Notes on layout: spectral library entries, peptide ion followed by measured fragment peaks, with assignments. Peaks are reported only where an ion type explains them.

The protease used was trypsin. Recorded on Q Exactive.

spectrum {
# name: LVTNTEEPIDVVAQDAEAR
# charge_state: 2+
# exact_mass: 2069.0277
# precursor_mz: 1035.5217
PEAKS
#1 175.120/5 = y1
#2 185.166/9 = a2
#3 188.103/1 = internal TN-CO
#4 198.088/1 = internal TN-H2O
#5 213.088/1 = internal TE-H2O
#6 213.160/10 = b2
#7 216.098/10 = internal TN
#8 231.098/2 = internal TE
#9 246.157/7 = y2
#10 299.136/4 = internal TNT-H2O
#11 314.209/4 = b3
#12 317.146/7 = internal TNT
#13 326.171/3 = internal PID
#14 345.142/1 = internal NTE
#15 360.143/3 = internal TEE
#16 425.242/3 = internal PIDV
#17 428.254/3 = b4
#18 446.188/5 = internal TNTE
#19 446.240/8 = y4
#20 474.186/3 = internal NTEE
#21 501.307/1 = a5
#22 511.290/3 = b5-H2O
#23 524.311/1 = internal PIDVV
#24 529.297/5 = b5
#25 561.266/6 = y5
#26 640.330/6 = b6-H2O
#27 642.336/4 = y12++
#28 658.348/1 = b6
#29 672.299/1 = y6-NH3
#30 689.322/7 = y6
#31 760.362/24 = y7
#32 769.377/3 = b7-H2O
#33 770.359/7 = b7-NH3
#34 787.388/5 = b7
#35 859.429/16 = y8
#36 920.947/1 = y17-NH3++
#37 958.498/13 = y9
#38 1073.530/16 = y10
#39 1186.615/4 = y11
#40 1283.664/100 = y12
#41 1394.705/3 = y13-H2O
#42 1395.691/4 = y13-NH3
#43 1412.705/25 = y13
#44 1523.742/3 = y14-H2O
#45 1541.751/17 = y14
#46 1642.798/10 = y15
#47 1756.836/3 = y16
#48 1857.885/3 = y17
#49 1858.882/4 = y17 iso1
}
Match confidence: high

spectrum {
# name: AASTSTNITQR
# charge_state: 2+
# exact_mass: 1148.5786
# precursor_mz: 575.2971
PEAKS
#1 86.097/17 = immonium L/I
#2 115.087/56 = a2
#3 143.083/74 = b2
#4 175.120/62 = y1
#5 404.226/33 = y3
#6 732.400/33 = y6
#7 819.425/100 = y7
#8 1007.507/38 = y9
}
Match confidence: high

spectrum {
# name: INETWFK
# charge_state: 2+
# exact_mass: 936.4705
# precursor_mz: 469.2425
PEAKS
#1 84.045/2 = immonium E-H2O
#2 84.082/7 = immonium K-NH3
#3 86.097/100 = immonium L/I
#4 87.056/2 = immonium N
#5 102.056/1 = immonium E
#6 120.082/12 = immonium F
#7 129.103/8 = y1-H2O
#8 130.087/4 = y1-NH3
#9 147.114/8 = y1
#10 159.092/4 = immonium W
#11 200.140/2 = a2
#12 211.108/2 = b2-NH3
#13 228.135/5 = b2
#14 244.092/2 = internal NE
#15 288.136/1 = internal TW
#16 294.183/8 = y2
#17 327.131/2 = internal NET-H2O
#18 345.141/2 = internal NET
#19 480.264/5 = y3
#20 581.311/6 = y4
#21 692.340/2 = y5-H2O
#22 710.354/7 = y5
#23 807.371/4 = y6-NH3
#24 824.398/13 = y6
}
Match confidence: high

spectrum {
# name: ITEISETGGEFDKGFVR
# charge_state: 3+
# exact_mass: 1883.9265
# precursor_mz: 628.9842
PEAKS
#1 175.119/18 = y1
#2 187.145/35 = a2
#3 197.129/39 = b2-H2O
#4 203.103/7 = internal TE-CO
#5 215.140/43 = b2
#6 217.083/13 = internal SE
#7 231.099/23 = internal TE
#8 326.173/28 = b3-H2O
#9 344.183/17 = b3
#10 478.282/13 = y4
#11 556.286/22 = y10++
#12 606.370/19 = y5
#13 606.807/53 = y11++
#14 662.327/13 = y12-H2O++
#15 671.329/11 = y12++
#16 705.843/6 = y13-H2O++
#17 714.845/100 = y13++
#18 771.387/39 = y14++
#19 826.910/18 = y15-H2O++
#20 835.909/28 = y15++
#21 868.472/15 = y7
#22 886.436/27 = y16++
#23 1054.547/6 = y9
#24 1111.558/33 = y10
#25 1212.603/22 = y11
#26 1428.684/13 = y13
}
Match confidence: high